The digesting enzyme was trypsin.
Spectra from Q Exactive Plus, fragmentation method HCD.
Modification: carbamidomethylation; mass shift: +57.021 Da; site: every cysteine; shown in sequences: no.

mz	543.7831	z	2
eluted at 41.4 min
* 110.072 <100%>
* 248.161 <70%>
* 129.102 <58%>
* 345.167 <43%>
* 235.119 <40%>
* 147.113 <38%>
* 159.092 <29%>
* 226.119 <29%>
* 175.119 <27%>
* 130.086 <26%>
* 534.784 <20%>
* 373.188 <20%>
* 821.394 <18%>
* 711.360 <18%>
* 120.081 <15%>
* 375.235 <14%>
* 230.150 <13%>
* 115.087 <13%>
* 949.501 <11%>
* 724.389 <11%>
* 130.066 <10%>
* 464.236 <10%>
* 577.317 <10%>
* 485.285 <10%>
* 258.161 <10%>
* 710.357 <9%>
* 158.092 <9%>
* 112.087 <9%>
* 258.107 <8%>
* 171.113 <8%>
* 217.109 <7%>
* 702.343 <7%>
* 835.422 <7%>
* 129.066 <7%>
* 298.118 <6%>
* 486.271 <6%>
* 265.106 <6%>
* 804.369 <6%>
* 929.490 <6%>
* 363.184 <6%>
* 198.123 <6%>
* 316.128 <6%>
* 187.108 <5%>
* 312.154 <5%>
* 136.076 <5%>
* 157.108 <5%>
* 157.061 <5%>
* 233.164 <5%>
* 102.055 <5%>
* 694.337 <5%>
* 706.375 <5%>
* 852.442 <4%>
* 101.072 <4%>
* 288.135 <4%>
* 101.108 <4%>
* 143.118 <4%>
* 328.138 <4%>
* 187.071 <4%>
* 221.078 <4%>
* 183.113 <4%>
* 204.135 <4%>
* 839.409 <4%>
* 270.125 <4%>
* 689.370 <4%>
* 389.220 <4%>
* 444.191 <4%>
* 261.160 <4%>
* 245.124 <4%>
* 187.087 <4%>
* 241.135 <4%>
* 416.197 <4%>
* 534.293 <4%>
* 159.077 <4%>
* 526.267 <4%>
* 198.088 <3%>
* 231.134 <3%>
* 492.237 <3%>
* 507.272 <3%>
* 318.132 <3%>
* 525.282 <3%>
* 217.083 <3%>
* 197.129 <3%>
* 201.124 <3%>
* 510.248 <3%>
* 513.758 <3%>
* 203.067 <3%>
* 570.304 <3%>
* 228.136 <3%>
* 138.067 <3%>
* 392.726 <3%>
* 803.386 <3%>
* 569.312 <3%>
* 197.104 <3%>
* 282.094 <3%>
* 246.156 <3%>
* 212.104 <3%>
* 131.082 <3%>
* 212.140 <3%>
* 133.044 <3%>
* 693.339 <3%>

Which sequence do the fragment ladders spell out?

Precursor neutral mass is 1085.552 Da (m/z 543.7831, charge state 2+).

y series, reading in from the C-terminus, initial value water plus a proton (19.018):
y1 147.113: +128.095 = K
y2 248.161: +101.048 = T
y4 464.236: +216.075 = perhaps D + T, or E + S (order unknown)
y5 577.317: +113.081 = L/I
y7 852.442: +275.125 = perhaps F + Q, or K + M(+15.99) (order unknown)
y8 949.501: +97.059 = P
From the last y ion to the intact peptide (MH+): 137.06 = H

Take a proton (1.007) as the start and read the b series from the N-terminus:
b2 235.119: +234.112 = perhaps A + Y, or F + S, or H + P (order unknown)
b3 363.184: +128.065 = Q
b4 510.248: +147.064 = F
b6 724.389: +214.141 = perhaps L/I + T (order unknown)
b7 839.409: +115.020 = D
The last b ion falls 229.14 short of MH+ minus water, which corresponds to perhaps K + T (order unknown)

The complement of y 464.236 lies 101.06 from b 724.389: T

Sequence matched: HPQFLTDTK (theoretical mass 1085.551 Da). Telling L from I takes more than these masses.

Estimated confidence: 99%
What each peak is: 147.11 is y1 | 248.16 is y2 | 464.24 is y4 | 577.32 is y5 | 852.44 is y7 | 949.50 is y8 | 235.12 is b2 | 363.18 is b3 | 510.25 is b4 | 724.39 is b6 | 839.41 is b7 | 129.10 is y1-H2O | 130.09 is y1-NH3 | 230.15 is y2-H2O | 231.13 is y2-NH3 | 835.42 is y7-NH3 | 217.11 is b2-H2O | 345.17 is b3-H2O | 492.24 is b4-H2O | 706.38 is b6-H2O | 821.39 is b7-H2O | 534.78 is precursor-H2O++ | 198.12 is int(PQ-CO) | 217.08 is int(TD) | 226.12 is int(PQ) | 233.16 is int(FL-CO) | 261.16 is int(FL) | 318.13 is int(TDT) | 373.19 is int(PQF) | 389.22 is int(QFL) | 486.27 is int(PQFL) | 702.34 is int(PQFLTD) | 101.07 is immonium Q | 101.11 is immonium K | 110.07 is immonium H | 120.08 is immonium F